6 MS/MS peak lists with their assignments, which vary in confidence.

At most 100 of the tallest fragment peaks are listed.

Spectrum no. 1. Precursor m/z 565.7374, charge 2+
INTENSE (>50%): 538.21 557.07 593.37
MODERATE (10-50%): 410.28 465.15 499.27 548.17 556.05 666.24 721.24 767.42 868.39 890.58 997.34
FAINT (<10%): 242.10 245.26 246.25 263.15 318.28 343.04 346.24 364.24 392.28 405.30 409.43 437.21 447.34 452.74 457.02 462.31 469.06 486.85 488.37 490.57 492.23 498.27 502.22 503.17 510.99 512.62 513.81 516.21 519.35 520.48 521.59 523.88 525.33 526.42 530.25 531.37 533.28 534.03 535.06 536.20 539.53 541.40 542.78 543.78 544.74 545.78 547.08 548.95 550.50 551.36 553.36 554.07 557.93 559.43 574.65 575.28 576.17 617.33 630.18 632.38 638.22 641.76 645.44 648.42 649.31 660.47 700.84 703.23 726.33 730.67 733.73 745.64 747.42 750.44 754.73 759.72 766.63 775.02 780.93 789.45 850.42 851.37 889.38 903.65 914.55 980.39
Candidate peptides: {"LSYTQQM[Oxidation]ED": 0.99}
Intensity explained: 55% | Cleavages seen: 6 of 8
Fragment ions: 557.07 is p-H2O^2, 538.21 is y4, 593.37 is b5, 666.24 is y5, 410.28 is y3, 721.24 is b6, 997.34 is b8, 465.15 is b4, 767.42 is y6, 868.39 is b7, 575.28 is b5-H2O, 346.24 is b3-H2O, 364.24 is b3, 850.42 is b7-H2O, 263.15 is y2, 980.39 is b8-NH3, 447.34 is b4-H2O

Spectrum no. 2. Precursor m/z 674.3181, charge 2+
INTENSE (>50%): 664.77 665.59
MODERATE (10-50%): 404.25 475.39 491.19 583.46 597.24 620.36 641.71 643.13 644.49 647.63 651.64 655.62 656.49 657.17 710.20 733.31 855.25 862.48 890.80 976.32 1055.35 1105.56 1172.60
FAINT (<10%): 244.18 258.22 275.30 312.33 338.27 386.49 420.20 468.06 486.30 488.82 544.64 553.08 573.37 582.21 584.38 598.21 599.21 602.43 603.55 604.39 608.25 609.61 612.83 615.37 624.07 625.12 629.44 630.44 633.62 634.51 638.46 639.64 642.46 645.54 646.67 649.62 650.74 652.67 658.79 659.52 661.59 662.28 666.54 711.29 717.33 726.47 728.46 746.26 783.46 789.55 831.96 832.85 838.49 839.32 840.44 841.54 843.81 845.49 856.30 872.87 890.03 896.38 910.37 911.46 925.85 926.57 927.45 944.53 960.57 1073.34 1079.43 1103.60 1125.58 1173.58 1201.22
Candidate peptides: {"ELESELD[Carbamidomethyl]AEQK": 0.65, "ELESE[Carbamidomethyl]LDAEQK": 0.10, "other": 0.25}
Fragment ions, taking the likeliest candidate: 665.59 is p-H2O^2, 475.39 is y4, 976.32 is y8, 1055.35 is b9-H2O, 1105.56 is y9, 404.25 is y3, 926.57 is b8-H2O, 275.30 is y2, 258.22 is y2-NH3, 944.53 is b8, 927.45 is b8-H2O isotope

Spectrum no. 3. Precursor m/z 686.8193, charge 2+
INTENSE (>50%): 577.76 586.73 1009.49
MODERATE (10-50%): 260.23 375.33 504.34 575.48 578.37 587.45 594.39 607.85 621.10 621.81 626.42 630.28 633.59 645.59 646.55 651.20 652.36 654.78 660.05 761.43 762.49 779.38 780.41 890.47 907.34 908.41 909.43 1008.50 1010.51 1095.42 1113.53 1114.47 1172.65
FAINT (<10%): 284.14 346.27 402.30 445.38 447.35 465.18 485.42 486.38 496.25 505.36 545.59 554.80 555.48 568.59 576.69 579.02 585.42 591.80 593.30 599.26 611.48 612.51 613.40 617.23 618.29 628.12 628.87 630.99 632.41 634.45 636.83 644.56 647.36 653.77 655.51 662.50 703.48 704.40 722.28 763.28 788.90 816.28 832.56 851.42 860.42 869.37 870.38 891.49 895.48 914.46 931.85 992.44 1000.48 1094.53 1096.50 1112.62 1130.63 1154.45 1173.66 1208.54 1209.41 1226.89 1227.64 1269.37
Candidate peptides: {"LSYTQQ[Deamidated]M[Oxidation]EDLK": 0.70, "LSYTQ[Deamidated]QM[Oxidation]EDLK": 0.25}
Fragment ions, taking the likeliest candidate: 586.73 is y9^2, 1009.49 is y8, 651.20 is y5, 908.41 is y7, 1010.51 is y8 isotope, 260.23 is y2, 1113.53 is b9, 504.34 is y4, 909.43 is y7 isotope, 1172.65 is y9, 1095.42 is b9-H2O, 375.33 is y3, 780.41 is y6, 890.47 is y7-H2O, 652.36 is y5 isotope, 1114.47 is b9 isotope, 630.28 is y10^2, 1173.66 is y9 isotope, 465.18 is b4, 869.37 is b7, 1208.54 is b10-H2O, 704.40 is b6-H2O, 486.38 is y4-H2O, 593.30 is b5, 992.44 is y8-NH3, 447.35 is b4-H2O, 346.27 is b3-H2O, 851.42 is b7-H2O, 1209.41 is b10-H2O isotope

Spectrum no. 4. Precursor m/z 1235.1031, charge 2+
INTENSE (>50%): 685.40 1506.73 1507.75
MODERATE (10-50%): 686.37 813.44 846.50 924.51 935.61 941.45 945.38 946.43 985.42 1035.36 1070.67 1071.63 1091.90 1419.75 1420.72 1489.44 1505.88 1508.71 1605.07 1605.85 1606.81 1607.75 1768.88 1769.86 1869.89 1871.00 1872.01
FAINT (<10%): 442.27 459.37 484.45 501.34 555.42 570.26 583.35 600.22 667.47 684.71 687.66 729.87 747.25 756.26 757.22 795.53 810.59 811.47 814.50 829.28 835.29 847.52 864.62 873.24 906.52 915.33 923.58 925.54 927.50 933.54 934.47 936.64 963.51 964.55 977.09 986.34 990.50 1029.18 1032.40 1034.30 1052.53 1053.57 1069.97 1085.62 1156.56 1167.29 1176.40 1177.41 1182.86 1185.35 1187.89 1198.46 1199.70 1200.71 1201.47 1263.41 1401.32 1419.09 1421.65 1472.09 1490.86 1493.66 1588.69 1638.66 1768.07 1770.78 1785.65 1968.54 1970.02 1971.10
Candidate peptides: {"ASENVVTYVSWYQ[Deamidated]QKPEQSPK": 0.95, "ASENVVTYVSWYQQ[Deamidated]KPEQSPK": 0.05}
Intensity explained: 57% | Cleavages seen: 12 of 20
Fragment ions, taking the likeliest candidate: 1506.73 is y12, 1507.75 is y12 isotope, 685.40 is y6, 1605.85 is y13, 1869.89 is y15, 686.37 is y6 isotope, 1606.81 is y13 isotope, 1419.75 is y11, 813.44 is y7, 935.61 is y15^2 or a9, 1871.00 is y15 isotope, 1769.86 is y14 isotope, 924.51 is y8-NH3, 1070.67 is y9, 1768.88 is y14, 941.45 is y8, 1091.90 is y18^2, 846.50 is b8-H2O, 946.43 is b9-NH3, 1071.63 is y9 isotope, 945.38 is b9-H2O, 1052.53 is y9-H2O, 864.62 is b8, 814.50 is y7 isotope, 963.51 is b9, 501.34 is b5, 442.27 is y4-NH3, 795.53 is y7-H2O, 925.54 is y8-NH3 isotope, 600.22 is b6, 1588.69 is y13-NH3, 923.58 is y8-H2O, 459.37 is y4, 583.35 is b6-NH3, 570.26 is y5-H2O

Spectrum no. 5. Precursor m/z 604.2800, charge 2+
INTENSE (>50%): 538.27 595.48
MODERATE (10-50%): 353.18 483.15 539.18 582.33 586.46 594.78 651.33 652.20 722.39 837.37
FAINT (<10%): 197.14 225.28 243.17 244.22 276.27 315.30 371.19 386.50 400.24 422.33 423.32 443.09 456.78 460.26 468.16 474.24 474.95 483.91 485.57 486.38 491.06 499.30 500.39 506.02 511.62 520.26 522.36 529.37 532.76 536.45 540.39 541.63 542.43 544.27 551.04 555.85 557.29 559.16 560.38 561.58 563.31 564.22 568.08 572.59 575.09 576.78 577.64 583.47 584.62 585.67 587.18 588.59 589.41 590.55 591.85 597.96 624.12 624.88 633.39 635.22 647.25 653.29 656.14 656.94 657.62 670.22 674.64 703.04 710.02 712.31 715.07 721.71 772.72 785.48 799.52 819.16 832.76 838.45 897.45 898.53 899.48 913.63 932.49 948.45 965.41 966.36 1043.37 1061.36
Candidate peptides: {"Q[Deamidated]IQDAIDM[Oxidation]EK": 0.99}
Intensity explained: 57% | Cleavages seen: 7 of 9
Fragment ions: 538.27 is y4, 595.48 is p-H2O^2, 539.18 is y4 isotope, 651.33 is y5, 837.37 is y7, 483.15 is y8^2, 722.39 is y6, 353.18 is b3-H2O, 965.41 is y8, 468.16 is b4-H2O, 474.24 is y8-H2O^2, 670.22 is b6, 423.32 is y3, 520.26 is y4-H2O, 557.29 is b5, 966.36 is y8 isotope, 948.45 is y8-NH3, 1043.37 is b9-H2O, 838.45 is y7 isotope, 276.27 is y2

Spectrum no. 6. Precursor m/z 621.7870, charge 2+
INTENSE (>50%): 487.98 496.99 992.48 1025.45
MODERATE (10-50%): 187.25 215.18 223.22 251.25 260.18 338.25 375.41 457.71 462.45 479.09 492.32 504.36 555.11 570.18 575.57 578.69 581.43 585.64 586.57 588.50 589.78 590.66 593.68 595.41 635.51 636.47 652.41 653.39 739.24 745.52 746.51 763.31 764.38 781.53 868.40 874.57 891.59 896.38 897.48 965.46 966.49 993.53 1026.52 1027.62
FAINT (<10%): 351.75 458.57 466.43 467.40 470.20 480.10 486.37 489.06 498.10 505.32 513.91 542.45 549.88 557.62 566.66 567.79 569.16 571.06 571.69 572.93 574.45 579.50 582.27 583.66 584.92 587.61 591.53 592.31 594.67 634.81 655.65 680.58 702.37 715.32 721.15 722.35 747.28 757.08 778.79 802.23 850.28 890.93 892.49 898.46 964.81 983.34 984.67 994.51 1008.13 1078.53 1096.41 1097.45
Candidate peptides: {"SYTQQMEDLK": 0.99}
Intensity explained: 42% | Cleavages seen: 8 of 9
Fragment ions: 487.98 is y8-H2O^2, 992.48 is y8, 496.99 is y8^2, 763.31 is y6, 993.53 is y8 isotope, 635.51 is y5, 223.22 is a2, 260.18 is y2, 891.59 is y7, 504.36 is y4, 764.38 is y6 isotope, 375.41 is y3, 251.25 is b2, 966.49 is b8-NH3, 636.47 is y5 isotope, 739.24 is b6, 965.46 is b8-H2O, 868.40 is b7, 1078.53 is b9-H2O, 1096.41 is b9, 850.28 is b7-H2O, 892.49 is y7 isotope, 1097.45 is b9 isotope, 983.34 is b8, 722.35 is b6-NH3, 486.37 is y4-H2O, 505.32 is y4 isotope

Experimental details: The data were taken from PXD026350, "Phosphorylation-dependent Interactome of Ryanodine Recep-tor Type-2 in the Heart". Sample: Mus musculus. Recorded for this sample: material: heart ventricle lysate; treatment: IgG isotype control antibody. Proteins were subjected to digestion with trypsin. MS2 spectra: CID, acquired on LTQ Orbitrap Discovery. Fragment m/z values are accurate only to about 0.5.